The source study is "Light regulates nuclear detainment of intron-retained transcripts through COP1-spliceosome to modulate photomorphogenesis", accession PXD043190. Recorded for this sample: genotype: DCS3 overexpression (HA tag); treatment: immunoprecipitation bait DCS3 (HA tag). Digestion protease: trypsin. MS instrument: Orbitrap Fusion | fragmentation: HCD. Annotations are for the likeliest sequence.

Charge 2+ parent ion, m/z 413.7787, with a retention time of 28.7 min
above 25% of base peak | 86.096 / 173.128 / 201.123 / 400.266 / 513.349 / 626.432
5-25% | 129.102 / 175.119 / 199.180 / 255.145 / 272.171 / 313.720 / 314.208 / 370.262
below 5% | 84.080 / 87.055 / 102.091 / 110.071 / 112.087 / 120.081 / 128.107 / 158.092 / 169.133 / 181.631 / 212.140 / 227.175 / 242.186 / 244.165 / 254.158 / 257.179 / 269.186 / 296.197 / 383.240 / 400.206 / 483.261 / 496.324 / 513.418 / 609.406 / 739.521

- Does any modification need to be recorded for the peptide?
  Negative.

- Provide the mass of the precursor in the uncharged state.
  That works out to 825.543 Da: (m/z − 1.00728) × 2.

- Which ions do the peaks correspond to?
  a(2) = 173.128 | y(4) = 513.349 | y(5) = 626.432 | Imm-L/I = 86.096 | b(2) = 201.123 | y(3) = 400.266 | y(2) = 272.171 | y(5)++ = 313.720 | int(LL-CO) = 199.180 | y(2)-NH3 = 255.145 | y(1) = 175.119 | b(3) = 314.208 | y(6)++ = 370.262 | y(4)++ = 257.179 | int(LL) = 227.175 | y(5)-NH3 = 609.406 | Imm-K-NH3 = 84.080 | y(3)-NH3 = 383.240 | int(LK) = 242.186 | y(4)-NH3 = 496.324 | y(1)-NH3 = 158.092 | b(3)-H2O = 296.197 | y(6) = 739.521 | Imm-R-NH3 = 112.087

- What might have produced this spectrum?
  SLLLKPR
Confidence: 98%